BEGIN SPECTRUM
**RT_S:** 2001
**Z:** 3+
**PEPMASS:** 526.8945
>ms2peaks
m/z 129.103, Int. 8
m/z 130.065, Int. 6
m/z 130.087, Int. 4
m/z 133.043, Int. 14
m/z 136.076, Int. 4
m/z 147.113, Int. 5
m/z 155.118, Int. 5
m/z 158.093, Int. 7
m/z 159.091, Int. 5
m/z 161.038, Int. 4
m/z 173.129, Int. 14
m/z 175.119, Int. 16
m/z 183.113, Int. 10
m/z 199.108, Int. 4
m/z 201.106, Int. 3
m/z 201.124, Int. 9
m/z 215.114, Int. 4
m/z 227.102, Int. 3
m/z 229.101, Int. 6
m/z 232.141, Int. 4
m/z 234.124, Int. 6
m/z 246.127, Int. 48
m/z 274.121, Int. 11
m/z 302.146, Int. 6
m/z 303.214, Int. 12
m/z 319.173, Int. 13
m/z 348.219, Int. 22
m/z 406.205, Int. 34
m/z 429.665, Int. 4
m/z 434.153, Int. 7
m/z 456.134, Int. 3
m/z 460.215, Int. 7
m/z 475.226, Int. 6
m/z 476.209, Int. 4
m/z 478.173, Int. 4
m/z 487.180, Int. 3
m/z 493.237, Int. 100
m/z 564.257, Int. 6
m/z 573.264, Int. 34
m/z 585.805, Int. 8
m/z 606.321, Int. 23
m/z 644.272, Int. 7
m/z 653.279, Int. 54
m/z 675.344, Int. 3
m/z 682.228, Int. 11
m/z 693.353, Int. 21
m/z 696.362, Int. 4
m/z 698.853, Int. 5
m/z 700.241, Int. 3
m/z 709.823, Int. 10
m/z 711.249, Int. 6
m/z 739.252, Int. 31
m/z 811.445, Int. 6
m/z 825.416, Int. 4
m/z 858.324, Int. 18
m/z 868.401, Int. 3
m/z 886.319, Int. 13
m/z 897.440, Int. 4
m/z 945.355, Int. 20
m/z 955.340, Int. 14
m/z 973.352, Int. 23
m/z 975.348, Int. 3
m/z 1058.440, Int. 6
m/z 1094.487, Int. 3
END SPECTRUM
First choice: C(+57.02)LC(+57.02)PEGFSLSSSGR with a sodium ion in place of a proton (+21.982 Da); the site is not settled 90%
Annotation: 175.119 [y1+], 232.141 [y2+], 319.173 [y3+], 406.205 [y4+], 493.237 [y5+], 606.321 [y6+], 693.353 [y7+], 897.440 [y9+], 573.264 [y11++], 653.279 [y12++], 709.823 [y13++], 274.121 [b2+], 434.153 [b3+], 682.228 [b5+], 739.252 [b6+], 886.319 [b7+], 973.352 [b8+], 158.093 [y1-NH3+], 215.114 [y2-NH3+], 302.146 [y3-NH3+], 475.226 [y5-H2O+], 476.209 [y5-NH3+], 675.344 [y7-H2O+], 564.257 [y11-H2O++], 644.272 [y12-H2O++], 955.340 [b8-H2O+], 133.043 [a1+], 246.127 [a2+], 858.324 [a7+], 945.355 [a8+], 173.129 [int SL-CO], 183.113 [int SL-H2O], 201.124 [int SL]

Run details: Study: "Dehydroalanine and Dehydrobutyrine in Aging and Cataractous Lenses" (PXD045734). The sample material stems from Homo sapiens. Protein cleavage by trypsin. Instrument: Q Exactive; fragmentation: HCD.